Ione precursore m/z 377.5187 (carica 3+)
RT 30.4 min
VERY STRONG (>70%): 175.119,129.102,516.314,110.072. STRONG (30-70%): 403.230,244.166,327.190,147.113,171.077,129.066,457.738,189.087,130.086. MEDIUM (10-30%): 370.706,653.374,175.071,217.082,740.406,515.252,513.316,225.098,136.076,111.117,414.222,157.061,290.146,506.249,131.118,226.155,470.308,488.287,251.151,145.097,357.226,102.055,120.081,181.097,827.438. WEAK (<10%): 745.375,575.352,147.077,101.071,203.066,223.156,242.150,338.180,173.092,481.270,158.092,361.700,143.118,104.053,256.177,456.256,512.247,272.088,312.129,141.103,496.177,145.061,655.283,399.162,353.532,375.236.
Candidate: TDSSSHLLDR, confident, 99%
Precursor error: -1.8 ppm
Explained intensity: 55%
Precursor neutral mass: 1129.534 Da
Marked peaks:
| m/z | ion |
|---|---|
| 175.119 | y1 |
| 290.146 | y2 |
| 403.230 | y3 |
| 516.314 | y4 |
| 653.374 | y5 |
| 327.190 | y5(2+) |
| 740.406 | y6 |
| 370.706 | y6(2+) |
| 827.438 | y7 |
| 414.222 | y7(2+) |
| 457.738 | y8(2+) |
| 515.252 | y9(2+) |
| 217.082 | b2 |
| 158.092 | y1-NH3 |
| 361.700 | y6-H2O(2+) |
| 506.249 | y9-H2O(2+) |
| 189.087 | a2 |
| 147.077 | int. SS-CO |
| 157.061 | int. SS-H2O |
| 175.071 | int. SS |
| 203.066 | int. DS |
| 223.156 | int. HL-CO |
| 225.098 | int. SH |
| 251.151 | int. HL |
| 312.129 | int. SSH |
| 338.180 | int. SHL |
| 399.162 | int. SSSH |
| 110.072 | immonium H |

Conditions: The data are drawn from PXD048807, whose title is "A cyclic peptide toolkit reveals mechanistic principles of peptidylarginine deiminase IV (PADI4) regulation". Organism(s): Mus musculus. Sample conditions: strain: E14 mouse embryonic stem cells; material: cell lysate; genotype: stable expression of human PADI4; extract: cyclic peptide pull-down. Proteins were digested with trypsin. The instrument was Q Exactive, and the fragmentation method was HCD.